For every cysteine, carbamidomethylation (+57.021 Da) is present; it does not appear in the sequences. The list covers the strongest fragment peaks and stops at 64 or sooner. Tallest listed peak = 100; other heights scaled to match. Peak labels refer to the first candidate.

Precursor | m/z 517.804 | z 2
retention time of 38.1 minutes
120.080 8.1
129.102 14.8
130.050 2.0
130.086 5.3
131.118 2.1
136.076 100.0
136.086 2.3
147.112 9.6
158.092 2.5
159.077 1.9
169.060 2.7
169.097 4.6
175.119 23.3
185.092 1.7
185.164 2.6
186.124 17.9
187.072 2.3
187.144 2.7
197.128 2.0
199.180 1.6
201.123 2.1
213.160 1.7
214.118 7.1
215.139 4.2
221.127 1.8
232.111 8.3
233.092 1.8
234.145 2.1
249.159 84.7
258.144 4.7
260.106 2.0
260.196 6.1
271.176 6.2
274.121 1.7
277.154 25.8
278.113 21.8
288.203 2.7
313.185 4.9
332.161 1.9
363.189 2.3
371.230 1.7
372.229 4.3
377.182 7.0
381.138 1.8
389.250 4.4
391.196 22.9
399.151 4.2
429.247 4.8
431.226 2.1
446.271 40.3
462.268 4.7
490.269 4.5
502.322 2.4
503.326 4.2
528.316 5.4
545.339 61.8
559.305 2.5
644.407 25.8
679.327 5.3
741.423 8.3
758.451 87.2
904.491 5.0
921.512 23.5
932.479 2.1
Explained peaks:
175.119: y1+ +R
288.203: y2+ +I
389.250: y3+ +T
446.271: y4+ +G
545.339: y5+ +V
644.407: y6+ +V
758.451: y7+ +N
921.512: y8+ +Y
277.154: b2+ +IY
391.196: b3+ +N
490.269: b4+ +V
158.092: y1-NH3+
271.176: y2-NH3+
429.247: y4-NH3+
528.316: y5-NH3+
741.423: y7-NH3+
904.491: y8-NH3+
249.159: a2+
462.268: a4+
159.077: GT internal
186.124: NV-CO internal
187.144: TI-CO internal
197.128: TI-H2O internal
214.118: NV internal
215.139: TI internal
258.144: VGT internal
278.113: YN internal
313.185: NVV internal
371.230: VGTI internal
377.182: YNV internal
136.076: Y immonium
Possible peptides:
  IYNVVGTIR - 99%
Mods: none | Elemental formula: C47H79N13O13 | Intensity explained: 84% | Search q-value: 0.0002 | Neutral mass: 1033.593 Da | Residues whose order the peaks leave open: none

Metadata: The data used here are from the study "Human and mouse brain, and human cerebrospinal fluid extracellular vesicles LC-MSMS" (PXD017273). The study covers Homo sapiens and Mus musculus. Sample conditions: material: cerebrospinal fluid extracellular vesicles; extract: phosphatidylserine affinity capture (MagCapture), in-gel digestion. The protease here was trypsin. Tandem mass spectra were obtained on Q Exactive HF by means of HCD fragmentation.